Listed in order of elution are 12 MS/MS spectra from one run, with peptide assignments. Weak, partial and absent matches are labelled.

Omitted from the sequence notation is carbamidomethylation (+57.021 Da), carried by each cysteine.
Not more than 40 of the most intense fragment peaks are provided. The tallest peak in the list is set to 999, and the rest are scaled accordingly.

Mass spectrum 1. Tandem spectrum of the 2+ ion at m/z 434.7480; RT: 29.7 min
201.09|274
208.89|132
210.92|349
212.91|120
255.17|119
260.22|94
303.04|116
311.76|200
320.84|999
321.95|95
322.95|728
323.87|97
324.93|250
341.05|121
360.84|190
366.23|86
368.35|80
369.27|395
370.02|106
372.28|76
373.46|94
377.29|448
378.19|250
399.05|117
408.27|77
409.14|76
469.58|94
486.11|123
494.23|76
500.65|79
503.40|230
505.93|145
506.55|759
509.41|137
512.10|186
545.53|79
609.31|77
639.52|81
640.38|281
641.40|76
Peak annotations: 201.09 -> a2, 260.22 -> y2, 320.84 -> y5^2+, 366.23 -> b3, 369.27 -> b6^2+, 377.29 -> y6^2+, 494.23 -> b4, 503.40 -> y4, 609.31 -> b5, 640.38 -> y5, 641.40 -> y5 iso1
ID: DIHKDKL (confidence 95%)
PTMs: none

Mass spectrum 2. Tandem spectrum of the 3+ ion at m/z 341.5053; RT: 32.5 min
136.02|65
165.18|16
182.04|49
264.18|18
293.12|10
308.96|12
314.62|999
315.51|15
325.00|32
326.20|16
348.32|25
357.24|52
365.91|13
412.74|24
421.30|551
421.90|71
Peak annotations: 136.02 -> immonium Y, 182.04 -> y1, 348.32 -> b6-18^2+, 357.24 -> b6^2+, 421.30 -> b7^2+
ID: DRVRGEQY (confidence 95%)
PTMs: none

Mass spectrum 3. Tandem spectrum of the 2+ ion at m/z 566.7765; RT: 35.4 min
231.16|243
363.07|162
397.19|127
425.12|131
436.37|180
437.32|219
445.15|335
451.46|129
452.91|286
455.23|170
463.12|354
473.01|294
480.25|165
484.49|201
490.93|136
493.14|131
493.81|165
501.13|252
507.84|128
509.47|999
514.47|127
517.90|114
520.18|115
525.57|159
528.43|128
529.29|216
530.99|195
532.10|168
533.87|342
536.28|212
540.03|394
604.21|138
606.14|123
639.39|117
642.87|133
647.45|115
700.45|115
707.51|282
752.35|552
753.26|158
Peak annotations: 363.07 -> b3-18, 445.15 -> y7^2+, 509.47 -> y8^2+, 536.28 -> y4-18, 707.51 -> b6, 752.35 -> y6, 753.26 -> y6 iso1
ID: DKHPTKFME (confidence 75%)

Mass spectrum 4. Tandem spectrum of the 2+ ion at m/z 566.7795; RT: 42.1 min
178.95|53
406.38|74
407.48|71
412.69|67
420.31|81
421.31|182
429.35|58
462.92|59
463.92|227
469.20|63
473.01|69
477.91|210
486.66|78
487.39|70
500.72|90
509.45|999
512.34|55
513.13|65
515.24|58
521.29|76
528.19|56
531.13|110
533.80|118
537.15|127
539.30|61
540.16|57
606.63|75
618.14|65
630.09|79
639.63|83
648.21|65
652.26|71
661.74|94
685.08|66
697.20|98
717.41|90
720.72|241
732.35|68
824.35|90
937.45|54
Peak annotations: 178.95 -> y1, 420.31 -> y3, 421.31 -> b7^2+, 477.91 -> b8^2+, 509.45 -> y8^2+, 539.30 -> b4-18, 732.35 -> y6, 824.35 -> b7-17, 937.45 -> b8-17
ID: DRERGVQLC (confidence 95%)
PTMs: only the fixed ones

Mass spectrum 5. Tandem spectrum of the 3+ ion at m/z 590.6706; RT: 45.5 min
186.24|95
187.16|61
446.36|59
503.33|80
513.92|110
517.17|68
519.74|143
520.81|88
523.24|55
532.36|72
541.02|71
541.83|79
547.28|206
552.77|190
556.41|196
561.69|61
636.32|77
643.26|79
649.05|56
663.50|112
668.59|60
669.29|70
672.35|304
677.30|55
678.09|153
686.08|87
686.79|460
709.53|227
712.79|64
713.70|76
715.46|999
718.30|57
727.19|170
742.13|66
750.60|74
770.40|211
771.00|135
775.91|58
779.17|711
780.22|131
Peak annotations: no assignments
ID: no peptide assigned

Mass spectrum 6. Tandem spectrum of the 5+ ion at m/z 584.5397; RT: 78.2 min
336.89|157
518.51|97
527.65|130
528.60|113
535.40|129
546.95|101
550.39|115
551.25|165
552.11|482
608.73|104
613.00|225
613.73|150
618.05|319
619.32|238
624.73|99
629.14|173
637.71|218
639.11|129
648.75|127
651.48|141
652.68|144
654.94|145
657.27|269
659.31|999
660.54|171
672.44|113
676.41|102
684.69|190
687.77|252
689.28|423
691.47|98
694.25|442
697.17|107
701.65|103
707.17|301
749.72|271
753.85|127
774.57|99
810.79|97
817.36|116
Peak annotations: no assignments
ID: unidentified

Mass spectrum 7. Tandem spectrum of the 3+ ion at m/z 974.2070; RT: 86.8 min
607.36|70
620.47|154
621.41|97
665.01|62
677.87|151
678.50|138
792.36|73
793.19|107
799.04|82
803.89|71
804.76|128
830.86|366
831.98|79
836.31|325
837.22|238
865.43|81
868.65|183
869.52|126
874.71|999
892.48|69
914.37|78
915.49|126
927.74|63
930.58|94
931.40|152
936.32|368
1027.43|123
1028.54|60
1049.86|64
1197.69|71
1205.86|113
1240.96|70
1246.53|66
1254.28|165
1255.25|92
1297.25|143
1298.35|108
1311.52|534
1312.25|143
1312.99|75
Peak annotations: 936.32 -> y27^3+, 1049.86 -> y20^2+, 1240.96 -> b24^2+, 1297.25 -> b25^2+
ID: DIPSSPLLM(ox)NSRALRASRGSSGPLIVPI (confidence 60%) or SRSEIIIRATHTQDVLGEKGRRIRE (confidence 10%)

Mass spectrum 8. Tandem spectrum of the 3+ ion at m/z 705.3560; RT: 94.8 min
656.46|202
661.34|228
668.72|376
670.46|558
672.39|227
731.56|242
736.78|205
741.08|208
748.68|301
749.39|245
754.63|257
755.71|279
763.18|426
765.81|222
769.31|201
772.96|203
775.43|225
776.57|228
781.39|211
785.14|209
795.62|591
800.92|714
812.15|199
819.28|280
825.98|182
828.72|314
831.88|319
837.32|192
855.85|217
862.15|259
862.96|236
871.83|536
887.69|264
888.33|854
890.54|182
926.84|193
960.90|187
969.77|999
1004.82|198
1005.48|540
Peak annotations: 670.46 -> b19^3+, 795.62 -> b15^2+, 837.32 -> y8, 871.83 -> y17^2+, 888.33 -> b17^2+, 969.77 -> b18^2+, 1005.48 -> b19^2+
ID: DEQSSAFLSKLAGVRNAYAS (confidence 75%)

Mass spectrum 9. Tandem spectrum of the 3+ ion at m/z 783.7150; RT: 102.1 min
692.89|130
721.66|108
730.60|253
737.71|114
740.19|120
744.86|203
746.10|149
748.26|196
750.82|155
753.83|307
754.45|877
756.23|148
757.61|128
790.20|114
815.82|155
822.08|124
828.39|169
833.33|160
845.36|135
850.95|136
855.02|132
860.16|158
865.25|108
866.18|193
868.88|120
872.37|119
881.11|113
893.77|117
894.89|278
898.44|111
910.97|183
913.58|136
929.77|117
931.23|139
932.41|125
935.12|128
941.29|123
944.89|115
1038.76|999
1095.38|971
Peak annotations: no assignments
ID: unidentified

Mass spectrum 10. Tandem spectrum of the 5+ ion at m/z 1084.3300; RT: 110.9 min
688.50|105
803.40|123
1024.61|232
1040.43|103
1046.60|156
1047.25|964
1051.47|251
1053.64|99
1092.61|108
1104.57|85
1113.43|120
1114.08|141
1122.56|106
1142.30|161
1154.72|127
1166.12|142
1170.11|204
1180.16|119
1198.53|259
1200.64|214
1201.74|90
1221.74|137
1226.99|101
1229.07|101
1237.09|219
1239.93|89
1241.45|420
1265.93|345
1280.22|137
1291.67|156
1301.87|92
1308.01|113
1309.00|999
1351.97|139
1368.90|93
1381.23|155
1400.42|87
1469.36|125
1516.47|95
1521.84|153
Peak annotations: no assignments
ID: not identified

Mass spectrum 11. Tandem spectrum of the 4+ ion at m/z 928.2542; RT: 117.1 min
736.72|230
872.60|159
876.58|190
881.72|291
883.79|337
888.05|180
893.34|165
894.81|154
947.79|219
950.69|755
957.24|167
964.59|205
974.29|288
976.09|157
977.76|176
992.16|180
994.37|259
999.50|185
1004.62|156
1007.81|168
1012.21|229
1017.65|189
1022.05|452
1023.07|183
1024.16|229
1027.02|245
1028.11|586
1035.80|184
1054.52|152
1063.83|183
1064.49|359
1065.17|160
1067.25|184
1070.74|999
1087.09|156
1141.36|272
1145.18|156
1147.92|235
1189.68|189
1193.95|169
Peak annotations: 736.72 -> b13^2+, 1028.11 -> y19^2+ or b28^3+, 1070.74 -> b20^2+
ID: DRHILVPMPVLISSPSNVIAREELTVITQPNPSS (confidence 60%)

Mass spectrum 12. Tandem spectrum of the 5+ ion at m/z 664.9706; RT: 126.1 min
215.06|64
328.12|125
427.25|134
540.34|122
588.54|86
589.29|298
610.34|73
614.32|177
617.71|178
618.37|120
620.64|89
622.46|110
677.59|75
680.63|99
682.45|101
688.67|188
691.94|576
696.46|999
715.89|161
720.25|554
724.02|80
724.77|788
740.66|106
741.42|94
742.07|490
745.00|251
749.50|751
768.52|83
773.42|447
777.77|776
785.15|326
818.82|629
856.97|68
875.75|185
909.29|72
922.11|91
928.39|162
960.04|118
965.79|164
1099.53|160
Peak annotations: 215.06 -> b2, 328.12 -> b3, 427.25 -> b4, 540.34 -> b5, 617.71 -> y17^3+, 688.67 -> y19^3+, 742.07 -> y20^3+, 785.15 -> y21^3+, 818.82 -> y22^3+, 909.29 -> y25^3+, 965.79 -> y27^3+
ID: DVIVLGTGLTECVLSGLLSVDGKKVLHIDRN (confidence 90%)
PTMs: only the fixed ones

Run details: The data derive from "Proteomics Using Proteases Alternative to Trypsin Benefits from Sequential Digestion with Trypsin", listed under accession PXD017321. The material is from Schizosaccharomyces pombe OY26. Sample conditions: strain: oy26; material: whole cell lysate; extract: in-gel digest with AspN. The peptides result from digestion with Asp-N. Which instrument and fragmentation? LTQ Orbitrap Elite and CID. The fragment scans are low resolution (about ±0.5 m/z).